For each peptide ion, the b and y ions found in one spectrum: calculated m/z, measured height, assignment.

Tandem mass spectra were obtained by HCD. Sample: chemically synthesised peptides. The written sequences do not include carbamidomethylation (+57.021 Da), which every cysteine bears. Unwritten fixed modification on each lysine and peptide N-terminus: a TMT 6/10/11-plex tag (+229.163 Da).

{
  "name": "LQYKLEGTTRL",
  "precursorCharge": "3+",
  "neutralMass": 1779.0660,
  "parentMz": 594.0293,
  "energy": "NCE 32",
  "ions": [[617.384, 100, "b6++"], [719.417, 60, "y10++"], [552.863, 50, "b5++"], [343.254, 40, "b1"], [496.321, 40, "b4++"], [547.320, 40, "y5"], [696.419, 40, "b8++"], [655.388, 30, "y9++"], [746.942, 30, "b9++"], [471.313, 20, "b2"], [645.895, 20, "b7++"], [573.856, 10, "y8++"], [676.362, 10, "y6"], [789.446, 10, "y7"]]
}

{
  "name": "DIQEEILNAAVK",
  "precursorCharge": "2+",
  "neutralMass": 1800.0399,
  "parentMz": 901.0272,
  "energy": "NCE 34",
  "ions": [[376.276, 100, "y1"], [345.197, 80, "b1"], [844.425, 64, "b5"], [475.344, 41, "y2"], [458.281, 40, "b2"], [586.340, 38, "b3"], [546.381, 36, "y3"], [731.461, 35, "y5"], [617.418, 31, "y4"], [715.382, 31, "b4"], [1070.593, 24, "b7"], [1184.636, 19, "b8"], [844.545, 16, "y6"], [1326.710, 16, "b10"], [1255.673, 13, "b9"], [1086.672, 12, "y8"], [1215.715, 9, "y9"], [1343.773, 7, "y10"], [1425.779, 7, "b11"], [1456.857, 4, "y11"]]
}

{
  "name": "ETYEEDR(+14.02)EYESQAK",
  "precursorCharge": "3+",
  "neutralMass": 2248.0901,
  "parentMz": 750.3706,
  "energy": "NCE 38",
  "ions": [[627.338, 100, "y8++"], [684.852, 79, "y9++"], [662.403, 69, "y4"], [996.436, 60, "b6"], [447.313, 56, "y2"], [376.276, 54, "y1"], [752.366, 46, "b4"], [359.213, 43, "b1"], [945.950, 39, "y13++"], [881.409, 38, "b5"], [954.509, 35, "y6"], [791.446, 27, "y5"], [575.371, 25, "y3"], [794.354, 25, "b10++"], [460.260, 23, "b2"], [623.324, 23, "b3"], [749.373, 21, "y10++"], [901.900, 21, "b12++"], [937.418, 16, "b13++"], [1083.552, 16, "y7"], [895.426, 15, "y12++"], [583.780, 9, "b7++"], [648.301, 9, "b8++"], [729.833, 6, "b9++"], [813.894, 5, "y11++"]]
}

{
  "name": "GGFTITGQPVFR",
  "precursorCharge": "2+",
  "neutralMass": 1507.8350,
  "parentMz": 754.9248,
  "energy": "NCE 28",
  "ions": [[991.541, 100, "b8"], [175.119, 78, "y1"], [705.413, 77, "b5"], [592.329, 47, "b4"], [518.309, 43, "y4"], [804.436, 43, "y7"], [491.282, 38, "b3"], [806.461, 32, "b6"], [1018.568, 26, "y9"], [287.192, 24, "b1"], [703.389, 23, "y6"], [863.482, 23, "b7"], [344.213, 22, "b2"], [917.520, 17, "y8"], [1187.662, 16, "b10"], [1334.731, 13, "b11"], [1165.636, 11, "y10"], [1222.658, 11, "y11"], [322.187, 9, "y2"]]
}

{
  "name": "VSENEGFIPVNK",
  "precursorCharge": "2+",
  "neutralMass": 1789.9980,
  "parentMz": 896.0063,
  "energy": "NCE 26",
  "ions": [[686.440, 100, "y4"], [1105.573, 69, "b8"], [992.489, 28, "b7"], [329.239, 21, "b1"], [788.399, 18, "b5"], [1003.614, 17, "y7"], [1462.774, 16, "y11"], [490.319, 14, "y2"], [799.524, 14, "y5"], [376.276, 13, "y1"], [545.313, 12, "b3"], [1246.699, 9, "y9"], [1301.694, 8, "b10"], [659.356, 6, "b4"], [845.420, 6, "b6"], [1132.656, 6, "y8"], [1415.737, 6, "b11"], [946.592, 5, "y6"], [416.271, 4, "b2"], [589.387, 2, "y3"], [1375.742, 2, "y10"]]
}

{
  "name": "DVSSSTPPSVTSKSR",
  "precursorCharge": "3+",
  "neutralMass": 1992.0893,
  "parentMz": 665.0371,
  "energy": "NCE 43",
  "ions": [[345.197, 100, "b1"], [594.351, 83, "y9++"], [444.266, 54, "b2"], [705.362, 54, "b5"], [545.825, 52, "y8++"], [618.330, 45, "b4"], [531.298, 43, "b3"], [1090.642, 40, "y8"], [806.409, 38, "b6"], [175.119, 36, "y1"], [1187.695, 31, "y9"], [807.489, 17, "y5"], [993.589, 15, "y7"], [262.151, 8, "y2"], [906.557, 8, "y6"], [775.423, 6, "y13++"], [404.248, 5, "y5++"], [453.782, 5, "y6++"], [353.724, 4, "y4++"], [497.298, 4, "y7++"], [644.875, 4, "y10++"], [909.996, 3, "b14++"], [310.208, 2, "y3++"], [824.957, 2, "y14++"], [1288.742, 2, "y10"], [1375.774, 2, "y11"]]
}

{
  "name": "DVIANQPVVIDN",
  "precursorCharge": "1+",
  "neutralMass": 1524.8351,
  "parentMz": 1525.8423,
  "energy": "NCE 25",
  "ions": [[870.488, 100, "b6"], [1165.678, 43, "b9"], [1278.762, 30, "b10"], [1066.609, 27, "b8"], [742.430, 21, "b5"], [1393.789, 18, "b11"], [557.350, 17, "b3"], [628.387, 15, "b4"], [656.361, 13, "y6"], [444.266, 8, "b2"], [784.420, 4, "y7"], [967.541, 4, "b7"], [345.197, 3, "b1"], [969.500, 3, "y9"], [898.463, 2, "y8"], [460.240, 1, "y4"], [1082.584, 1, "y10"]]
}

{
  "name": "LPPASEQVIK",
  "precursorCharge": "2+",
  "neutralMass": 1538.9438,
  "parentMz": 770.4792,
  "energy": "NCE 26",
  "ions": [[599.356, 100, "y9++"], [343.254, 56, "b1"], [1197.704, 56, "y9"], [376.276, 8, "y1"], [1100.651, 5, "y8"], [489.360, 4, "y2"], [1164.683, 4, "b9"], [440.307, 3, "b2"], [716.487, 3, "y4"], [1051.599, 3, "b8"], [550.829, 2, "y8++"], [588.428, 2, "y3"], [824.472, 2, "b6"], [932.561, 2, "y6"], [608.397, 1, "b4"], [845.529, 1, "y5"], [952.530, 1, "b7"], [1003.599, 1, "y7"]]
}